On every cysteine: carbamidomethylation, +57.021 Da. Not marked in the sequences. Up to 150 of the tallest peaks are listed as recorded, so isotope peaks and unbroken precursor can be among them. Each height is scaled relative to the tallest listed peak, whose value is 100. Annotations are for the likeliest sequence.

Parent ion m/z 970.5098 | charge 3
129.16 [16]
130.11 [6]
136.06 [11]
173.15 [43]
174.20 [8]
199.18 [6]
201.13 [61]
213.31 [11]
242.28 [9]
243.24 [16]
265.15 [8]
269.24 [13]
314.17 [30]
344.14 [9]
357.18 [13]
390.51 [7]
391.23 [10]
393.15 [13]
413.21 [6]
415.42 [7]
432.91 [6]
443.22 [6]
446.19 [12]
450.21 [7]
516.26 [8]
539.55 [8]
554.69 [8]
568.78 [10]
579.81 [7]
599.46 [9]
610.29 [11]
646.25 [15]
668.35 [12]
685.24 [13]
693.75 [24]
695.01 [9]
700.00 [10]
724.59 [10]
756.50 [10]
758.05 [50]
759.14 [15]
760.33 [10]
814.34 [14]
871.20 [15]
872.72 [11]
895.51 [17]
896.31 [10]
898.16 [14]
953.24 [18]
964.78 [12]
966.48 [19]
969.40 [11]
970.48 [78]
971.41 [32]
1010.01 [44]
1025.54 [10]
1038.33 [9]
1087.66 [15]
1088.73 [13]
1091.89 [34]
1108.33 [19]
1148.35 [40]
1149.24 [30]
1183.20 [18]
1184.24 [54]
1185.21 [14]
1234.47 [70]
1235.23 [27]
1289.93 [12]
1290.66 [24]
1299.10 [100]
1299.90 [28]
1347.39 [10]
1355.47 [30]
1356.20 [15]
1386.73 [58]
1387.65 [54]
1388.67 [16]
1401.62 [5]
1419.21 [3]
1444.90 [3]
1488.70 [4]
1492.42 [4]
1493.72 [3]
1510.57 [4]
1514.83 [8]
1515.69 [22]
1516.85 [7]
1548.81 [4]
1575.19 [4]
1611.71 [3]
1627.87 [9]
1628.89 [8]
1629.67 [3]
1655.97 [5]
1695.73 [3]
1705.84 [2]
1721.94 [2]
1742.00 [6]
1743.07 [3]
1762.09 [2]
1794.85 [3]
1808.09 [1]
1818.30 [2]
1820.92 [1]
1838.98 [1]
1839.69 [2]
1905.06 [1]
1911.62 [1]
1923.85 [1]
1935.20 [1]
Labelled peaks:
y(4) 446.19
y(6) +AE 646.25
y(8) +LI 872.72
y(11) +SGA 1087.66
y(14) +PSD 1386.73
y(14)^2 693.75
y(15) +K 1514.83
y(15)^2 758.05
y(16) +I 1627.87
y(16)^2 814.34
y(17)^2 +I 871.20
y(19)^2 +NY 1010.01
y(21)^2 +NY 1148.35
y(23)^2 +TA 1234.47
y(24)^2 +E 1299.10
y(25)^2 +I 1355.47
b(2) +SL 201.13
b(3) +I 314.17
b(4) +E 443.22
y(1)-H2O 129.16
y(3)-H2O 357.18
a(2) 173.15
a(5) 516.26
p-H2O^3 964.78
imm(Y) 136.06
y(11)+i 1088.73
y(14)+i 1387.65
y(16)+i 1628.89
Peptide: SLIETANYNYIIKPSDSGALIAEAT(fo)VK [0.85]
Modified residues: formylation on T25
Formula: C130H209N31O44
Monoisotopic mass: 2908.5070 Da
Precursor error: +0.2 ppm
Matched intensity: 47%
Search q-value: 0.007
Source protein: Vitellogenin 2 (vtg2, Q1MTC4)
Neutral mass: 2908.508 Da

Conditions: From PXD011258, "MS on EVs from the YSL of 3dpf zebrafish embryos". Sample from Danio rerio. The proteins underwent trypsin digestion. Acquired on LTQ Orbitrap with HCD. Fragment tolerance: 0.5 m/z.